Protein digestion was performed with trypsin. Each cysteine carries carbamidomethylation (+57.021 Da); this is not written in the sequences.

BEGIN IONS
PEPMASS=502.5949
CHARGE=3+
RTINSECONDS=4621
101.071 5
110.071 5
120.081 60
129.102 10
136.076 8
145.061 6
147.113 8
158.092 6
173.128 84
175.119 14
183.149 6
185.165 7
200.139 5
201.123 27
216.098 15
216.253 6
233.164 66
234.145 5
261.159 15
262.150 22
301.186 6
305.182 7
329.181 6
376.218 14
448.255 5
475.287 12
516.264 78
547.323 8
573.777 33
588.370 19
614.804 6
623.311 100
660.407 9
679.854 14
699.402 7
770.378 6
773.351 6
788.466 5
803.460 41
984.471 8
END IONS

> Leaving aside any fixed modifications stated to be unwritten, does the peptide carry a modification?
No reportable modification.

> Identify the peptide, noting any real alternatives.
FIVDGALNREESR, 99%

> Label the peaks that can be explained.
175.119 -> y1 | 262.150 -> y2 | 516.264 -> y9^2 | 573.777 -> y10^2 | 623.311 -> y11^2 | 679.854 -> y12^2 | 261.159 -> b2 | 158.092 -> y1-NH3 | 773.351 -> y6-NH3 | 614.804 -> y11-NH3^2 | 233.164 -> a2 | 120.081 -> Imm-F

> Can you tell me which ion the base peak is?
m/z 623.311 is assigned as y11^2, that is, the last 11 residues (VDGALNREESR), charge 2+.

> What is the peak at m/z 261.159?
m/z: 261.159 | Ion: b2 | Description: the first 2 residues (FI), charge 1+

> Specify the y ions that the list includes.
y1, y2, y9, y10, y11 and y12.

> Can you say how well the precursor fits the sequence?
Theory gives m/z 502.5951; the error is then -0.4 ppm.